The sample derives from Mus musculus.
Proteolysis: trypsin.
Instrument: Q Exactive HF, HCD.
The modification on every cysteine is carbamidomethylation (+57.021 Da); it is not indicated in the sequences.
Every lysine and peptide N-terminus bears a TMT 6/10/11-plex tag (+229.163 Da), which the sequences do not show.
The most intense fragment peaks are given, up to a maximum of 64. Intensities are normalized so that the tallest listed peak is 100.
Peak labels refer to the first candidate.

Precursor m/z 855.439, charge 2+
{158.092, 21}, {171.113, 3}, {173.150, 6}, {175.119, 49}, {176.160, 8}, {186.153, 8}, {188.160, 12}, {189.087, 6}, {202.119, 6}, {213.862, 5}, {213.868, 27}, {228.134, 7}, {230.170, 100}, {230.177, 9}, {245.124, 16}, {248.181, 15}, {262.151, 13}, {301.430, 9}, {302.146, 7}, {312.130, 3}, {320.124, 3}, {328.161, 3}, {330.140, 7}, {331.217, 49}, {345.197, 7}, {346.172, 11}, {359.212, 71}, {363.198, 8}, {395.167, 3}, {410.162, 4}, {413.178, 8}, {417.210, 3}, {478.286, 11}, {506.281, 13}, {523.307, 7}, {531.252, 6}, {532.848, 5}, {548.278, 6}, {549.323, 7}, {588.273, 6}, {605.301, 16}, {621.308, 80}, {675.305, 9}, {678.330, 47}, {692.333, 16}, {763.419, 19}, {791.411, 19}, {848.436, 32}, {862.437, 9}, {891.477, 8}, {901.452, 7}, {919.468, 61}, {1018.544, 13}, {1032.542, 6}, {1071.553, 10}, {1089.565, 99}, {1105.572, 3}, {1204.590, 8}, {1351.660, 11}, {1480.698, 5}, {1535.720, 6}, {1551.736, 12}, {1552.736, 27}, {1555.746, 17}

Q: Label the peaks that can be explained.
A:
- y1-NH3, 158.092
- internal-GI, 171.113
- y1, 175.119
- internal-TS, 189.087
- internal-GIG, 228.134
- whole tag, 230.170
- y2-NH3, 245.124
- y2, 262.151
- internal-FDG, 320.124
- a1, 331.217
- y3-NH3, 346.172
- b1, 359.212
- y3, 363.198
- y4-NH3, 417.210
- a2, 478.286
- b2, 506.281
- y6-NH3, 531.252
- y6, 548.278
- y7-NH3, 588.273
- y7, 605.301
- b3, 621.308
- y8-NH3, 675.305
- b4, 678.330
- y8, 692.333
- a5, 763.419
- b5, 791.411
- b6, 848.436
- y10, 862.437
- a7, 891.477
- b7, 919.468
- b8, 1018.544
- y12, 1032.542
- y13-H2O, 1071.553
- y13, 1089.565
- b9, 1105.572
- y14, 1204.590
- y15, 1351.660

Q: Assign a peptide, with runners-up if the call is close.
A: EFDGIGAVSGGGATSR - very high

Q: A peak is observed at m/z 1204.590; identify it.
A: Ion: y14. m/z: 1204.590. Corresponds to the last 14 residues (DGIGAVSGGGATSR), charge 1+.